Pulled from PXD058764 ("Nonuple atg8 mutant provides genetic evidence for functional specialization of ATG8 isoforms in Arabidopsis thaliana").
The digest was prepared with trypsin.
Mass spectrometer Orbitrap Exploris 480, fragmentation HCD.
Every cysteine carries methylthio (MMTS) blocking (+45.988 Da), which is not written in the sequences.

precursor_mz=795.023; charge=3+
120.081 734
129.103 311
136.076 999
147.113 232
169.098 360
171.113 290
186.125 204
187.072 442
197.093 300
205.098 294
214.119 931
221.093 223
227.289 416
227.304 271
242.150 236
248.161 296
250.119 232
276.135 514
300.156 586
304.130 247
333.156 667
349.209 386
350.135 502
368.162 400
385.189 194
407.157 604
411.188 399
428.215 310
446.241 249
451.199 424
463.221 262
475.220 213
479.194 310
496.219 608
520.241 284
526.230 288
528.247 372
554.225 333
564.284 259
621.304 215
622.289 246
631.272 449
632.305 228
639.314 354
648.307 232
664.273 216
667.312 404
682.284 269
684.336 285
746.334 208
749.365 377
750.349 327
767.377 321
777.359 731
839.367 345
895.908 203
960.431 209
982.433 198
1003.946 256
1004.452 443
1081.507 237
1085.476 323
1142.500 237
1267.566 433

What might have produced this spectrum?
VNYSEIGESHGEVNEQCITTK (confident, 99%)

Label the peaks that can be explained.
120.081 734 none
129.103 311 y1-H2O
136.076 999 imm. Y
147.113 232 y1
169.098 360 none
171.113 290 none
186.125 204 a2
187.072 442 none
197.093 300 b2-NH3
205.098 294 none
214.119 931 b2
221.093 223 none
227.289 416 none
227.304 271 none
242.150 236 none
248.161 296 y2
250.119 232 none
276.135 514 none
300.156 586 internal EIG
304.130 247 none
333.156 667 none
349.209 386 y3
350.135 502 none
368.162 400 none
385.189 194 none
407.157 604 none
411.188 399 none
428.215 310 none
446.241 249 none
451.199 424 none
463.221 262 none
475.220 213 none
479.194 310 none
496.219 608 none
520.241 284 none
526.230 288 none
528.247 372 none
554.225 333 none
564.284 259 none
621.304 215 none
622.289 246 none
631.272 449 none
632.305 228 none
639.314 354 none
648.307 232 none
664.273 216 none
667.312 404 none
682.284 269 none
684.336 285 none
746.334 208 y13++
749.365 377 none
750.349 327 none
767.377 321 none
777.359 731 none
839.367 345 y15++
895.908 203 y16++
960.431 209 y17++
982.433 198 y8
1003.946 256 y18++
1004.452 443 y18++ iso1
1081.507 237 y9
1085.476 323 y19++
1142.500 237 y20++
1267.566 433 y11